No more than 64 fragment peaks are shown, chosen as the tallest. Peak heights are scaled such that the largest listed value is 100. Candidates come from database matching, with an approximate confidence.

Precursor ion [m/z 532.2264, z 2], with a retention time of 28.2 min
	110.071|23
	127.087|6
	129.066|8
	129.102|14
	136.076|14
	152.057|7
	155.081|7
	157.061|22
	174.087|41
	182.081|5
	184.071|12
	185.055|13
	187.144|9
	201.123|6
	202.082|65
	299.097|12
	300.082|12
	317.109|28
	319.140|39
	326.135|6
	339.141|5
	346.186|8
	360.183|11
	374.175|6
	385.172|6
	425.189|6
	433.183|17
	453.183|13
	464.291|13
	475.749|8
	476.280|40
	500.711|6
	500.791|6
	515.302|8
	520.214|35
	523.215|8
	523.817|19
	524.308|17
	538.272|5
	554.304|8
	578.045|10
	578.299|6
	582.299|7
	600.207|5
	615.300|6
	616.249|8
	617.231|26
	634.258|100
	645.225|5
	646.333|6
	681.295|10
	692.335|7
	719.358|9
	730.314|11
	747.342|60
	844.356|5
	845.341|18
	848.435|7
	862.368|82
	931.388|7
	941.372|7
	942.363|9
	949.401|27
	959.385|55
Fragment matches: 634.258 y5 | 862.368 y7 | 202.082 b2 | 747.342 y6 | 174.087 a2 | 319.140 y2 | 520.214 y4 | 317.109 b3 | 949.401 y8 | 617.231 y5-NH3 | 110.071 H immonium | 845.341 y7-NH3 | 433.183 y3 | 136.076 Y immonium | 453.183 NSNH internal | 185.055 b2-NH3 | 299.097 b3-H2O | 300.082 b3-NH3 | 184.071 b2-H2O | 730.314 y6-NH3 | 523.215 p-H2O++ | 616.249 y5-H2O | 931.388 y8-H2O | 374.175 y6++ | 844.356 y7-H2O | 339.141 SNH internal | 182.081 y1
Shortlist:
1. NSDINSNHY	high
Mass error: +1.5 ppm
Cleavages seen: 8 of 8
Species: Homo sapiens
Observed mass: 1062.438 Da
Order taken from the database: none

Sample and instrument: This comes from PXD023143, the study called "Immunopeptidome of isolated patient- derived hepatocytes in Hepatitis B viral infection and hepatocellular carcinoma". Biological source: Homo sapiens. Sample conditions: extract: HLA-I bound peptides (immunoprecipitation). The peptides under study were measured in the absence of a protease digestion step. The measurements used Orbitrap Fusion Lumos as the mass spectrometer and HCD for fragmentation.